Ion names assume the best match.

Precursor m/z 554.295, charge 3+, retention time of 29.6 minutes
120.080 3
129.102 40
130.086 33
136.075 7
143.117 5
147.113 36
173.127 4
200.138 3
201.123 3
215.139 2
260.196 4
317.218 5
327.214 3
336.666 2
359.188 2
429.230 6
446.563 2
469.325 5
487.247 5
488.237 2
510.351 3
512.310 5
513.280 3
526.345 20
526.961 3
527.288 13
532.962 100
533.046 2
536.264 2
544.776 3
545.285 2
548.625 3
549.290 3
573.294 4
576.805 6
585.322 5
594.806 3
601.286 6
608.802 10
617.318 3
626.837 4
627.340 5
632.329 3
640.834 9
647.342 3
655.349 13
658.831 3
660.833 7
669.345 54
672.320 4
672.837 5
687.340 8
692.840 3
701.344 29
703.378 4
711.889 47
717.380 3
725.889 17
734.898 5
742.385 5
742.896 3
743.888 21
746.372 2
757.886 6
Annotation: 129.10 is y1-H2O | 130.09 is y1-NH3 | 147.11 is y1 | 260.20 is y2 | 317.22 is y3 | 327.21 is internal RLG | 336.67 is b6++ | 359.19 is b3 | 487.25 is b4 | 488.24 is b8++ | 532.96 is p-CH4SO+++ | 536.26 is b9-NH3++ | 544.78 is b9++ | 548.63 is p-NH3+++ | 573.29 is b10++ | 601.29 is b5 | 608.80 is b11++ | 672.32 is b6 | 672.84 is b12++ | 692.84 is b13-NH3++ | 701.34 is b13++ | 717.38 is y13++ | 757.89 is b14++
Top candidate: RAMQNAM[Oxidation]RLGAQGIK
P(correct): 99%
Modifications: oxidation on M7; Elemental formula: C67H121N25O20S2; Cleavages seen: 12 of 14; Precursor neutral mass: 1659.863 Da; Residues whose order the peaks leave open: R1-A2, M7-R8

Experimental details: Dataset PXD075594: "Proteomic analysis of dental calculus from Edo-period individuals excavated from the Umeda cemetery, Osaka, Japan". The digesting enzyme was trypsin. Acquisition details: instrument Q Exactive Plus, fragmentation HCD.